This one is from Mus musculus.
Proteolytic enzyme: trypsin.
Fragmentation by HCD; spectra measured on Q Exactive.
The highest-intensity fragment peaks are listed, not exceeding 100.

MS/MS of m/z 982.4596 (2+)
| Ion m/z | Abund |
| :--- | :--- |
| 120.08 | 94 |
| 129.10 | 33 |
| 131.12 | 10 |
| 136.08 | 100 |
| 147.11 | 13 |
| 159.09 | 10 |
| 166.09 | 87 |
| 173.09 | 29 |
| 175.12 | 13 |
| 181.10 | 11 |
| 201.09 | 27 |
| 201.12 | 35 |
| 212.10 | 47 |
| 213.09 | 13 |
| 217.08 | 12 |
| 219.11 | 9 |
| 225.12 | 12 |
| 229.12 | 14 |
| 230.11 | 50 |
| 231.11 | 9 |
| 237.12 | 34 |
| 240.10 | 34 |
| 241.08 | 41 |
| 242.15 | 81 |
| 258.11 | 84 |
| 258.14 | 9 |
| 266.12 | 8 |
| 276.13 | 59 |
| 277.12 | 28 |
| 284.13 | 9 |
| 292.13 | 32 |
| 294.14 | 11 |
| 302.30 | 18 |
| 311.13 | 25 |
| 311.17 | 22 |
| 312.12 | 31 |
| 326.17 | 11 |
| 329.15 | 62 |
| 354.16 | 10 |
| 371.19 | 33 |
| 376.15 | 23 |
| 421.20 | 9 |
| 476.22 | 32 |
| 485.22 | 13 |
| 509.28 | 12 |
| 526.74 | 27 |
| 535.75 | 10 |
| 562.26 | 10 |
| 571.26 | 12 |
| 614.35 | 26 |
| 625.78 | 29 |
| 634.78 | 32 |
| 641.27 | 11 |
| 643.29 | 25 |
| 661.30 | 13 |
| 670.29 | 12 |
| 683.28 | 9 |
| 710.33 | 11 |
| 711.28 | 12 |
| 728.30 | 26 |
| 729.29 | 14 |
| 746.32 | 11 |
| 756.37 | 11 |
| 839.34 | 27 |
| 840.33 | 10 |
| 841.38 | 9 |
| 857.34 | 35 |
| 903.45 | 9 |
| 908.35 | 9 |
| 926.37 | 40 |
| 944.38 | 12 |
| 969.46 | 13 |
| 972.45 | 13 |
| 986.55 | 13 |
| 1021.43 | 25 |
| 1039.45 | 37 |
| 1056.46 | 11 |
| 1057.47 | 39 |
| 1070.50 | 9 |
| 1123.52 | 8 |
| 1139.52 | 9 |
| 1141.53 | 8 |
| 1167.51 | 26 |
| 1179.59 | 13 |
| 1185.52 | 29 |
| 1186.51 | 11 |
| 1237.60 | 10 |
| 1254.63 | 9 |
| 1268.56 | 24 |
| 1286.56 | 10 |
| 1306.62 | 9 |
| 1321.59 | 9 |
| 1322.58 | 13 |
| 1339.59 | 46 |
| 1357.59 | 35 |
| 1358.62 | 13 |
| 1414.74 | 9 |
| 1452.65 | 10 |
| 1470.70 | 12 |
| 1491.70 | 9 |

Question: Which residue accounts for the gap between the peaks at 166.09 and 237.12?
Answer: The gap equals 71.03 and corresponds to alanine (A), which has a residue mass of 71.04.

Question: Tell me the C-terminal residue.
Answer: F (phenylalanine).

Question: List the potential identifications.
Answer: ESPYDHQSLQTALQEAF
Posterior probability: 0.99

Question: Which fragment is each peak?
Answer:
ion	m/z
y1	166.09
y2	237.12
b2	217.08
b6	729.29
b7	857.34
b8	944.38
b9	1057.47
b10	1185.52
b11	1286.56
b12	1357.59
b13	1470.70
y2-18	219.11
y4-18	476.22
b6-18	711.28
b7-18	839.34
b7-17	840.33
b8-18	926.37
b9-18	1039.45
b10-18	1167.51
b11-18	1268.56
b11-18^2	634.78
b12-18	1339.59
b12-18^2	670.29
int(QEA-18)	311.13
int(QEA)	329.15
int(LQE)	371.19
int(PYD)	376.15
int(PYDHQ)	641.27
immonium F	120.08
immonium Y	136.08